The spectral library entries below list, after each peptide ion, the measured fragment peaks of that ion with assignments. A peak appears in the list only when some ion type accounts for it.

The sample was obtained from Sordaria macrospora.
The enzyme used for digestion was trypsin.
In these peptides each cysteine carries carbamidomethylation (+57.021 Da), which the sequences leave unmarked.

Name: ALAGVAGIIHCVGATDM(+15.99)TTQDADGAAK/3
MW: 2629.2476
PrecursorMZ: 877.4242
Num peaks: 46
200.104 8 internal GAA
200.140 11 y2-H2O
218.150 33 y2
228.134 39 internal AGV
242.150 20 internal LAG
251.151 8 internal IH
256.165 29 b3
271.177 21 y3-H2O
285.192 8 a4
289.188 8 y3
299.171 52 internal AGVA
313.187 53 b4
341.219 8 internal LAGV
346.208 100 y4
411.182 8 internal IHC
412.255 34 b5
461.242 41 y5
532.274 69 y6
540.315 11 b7
647.299 80 y7
758.325 22 y8-NH3
775.357 43 y8
900.891 13 y18-CH4SO++
903.548 8 b10
932.892 26 y18++
977.452 89 y10
989.424 15 y19++
1042.485 12 y21-CH4SO++
1060.485 15 y11-CH4SO
1063.565 22 b11
1074.479 12 y21++
1110.013 72 y22++
1124.479 46 y11
1162.628 33 b12
1188.035 40 y24++
1219.648 44 b13
1223.567 27 y25++
1239.506 26 y12
1276.561 13 y13-CH4SO
1290.683 49 b14
1340.541 34 y13
1468.613 71 y15
1506.755 11 b16
1567.676 20 y16
1727.697 38 y17
1800.767 11 y18-CH4SO
Probability correct: 99%

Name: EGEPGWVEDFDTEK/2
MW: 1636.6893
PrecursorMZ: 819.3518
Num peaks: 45
120.081 8 Imm-F
127.087 3 internal PG-CO
129.102 7 y1-H2O
130.086 5 y1-NH3
147.113 11 y1
155.082 15 internal PG
159.091 28 Imm-W
169.060 17 b2-H2O
187.071 13 b2
201.123 1 internal VE-CO
209.092 2 internal EP-H2O
216.114 2 internal GW-CO
227.102 6 internal EP
229.117 1 internal VE
244.107 5 internal GW
276.155 5 y2
284.123 1 internal GEP
298.101 9 b3-H2O
316.115 7 b3
341.161 37 internal PGW
377.203 15 y3
395.157 3 b4-H2O
440.230 13 internal PGWV
452.179 12 b5-H2O
492.229 9 y4
569.271 9 internal PGWVE
576.247 3 y9-NH3++
621.291 3 y5-H2O
628.277 3 a6
638.257 7 b6-H2O
639.300 23 y5
652.794 3 y11-H2O++
656.269 5 b6
661.799 78 y11++
684.295 11 internal PGWVED
736.314 2 y6-H2O
754.326 30 y6
755.341 2 b7
865.355 9 y7-H2O
883.367 68 y7
964.429 4 y8-H2O
982.436 100 y8
1168.514 32 y9
1225.534 45 y10
1322.591 56 y11
Probability correct: 99%

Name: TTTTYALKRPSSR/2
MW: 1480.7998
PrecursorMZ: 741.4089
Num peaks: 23
112.087 7 Imm-R-NH3
175.121 85 y1
185.092 30 b2-H2O
203.103 16 b2
286.139 12 b3-H2O
336.157 9 internal TYA
387.189 35 b4-H2O
446.236 100 y4
585.314 24 y5-NH3
589.843 13 y10++
602.330 11 y5
621.286 17 b6-H2O
713.407 30 y6-NH3
732.895 46 prec-NH3++
826.479 14 y7-NH3
897.528 68 y8-NH3
914.553 14 y8
1036.565 61 b9
1060.583 25 y9-NH3
1178.663 13 y10
1262.705 15 y11-NH3
1289.692 15 b12-H2O
1307.687 30 b12
Probability correct: 99%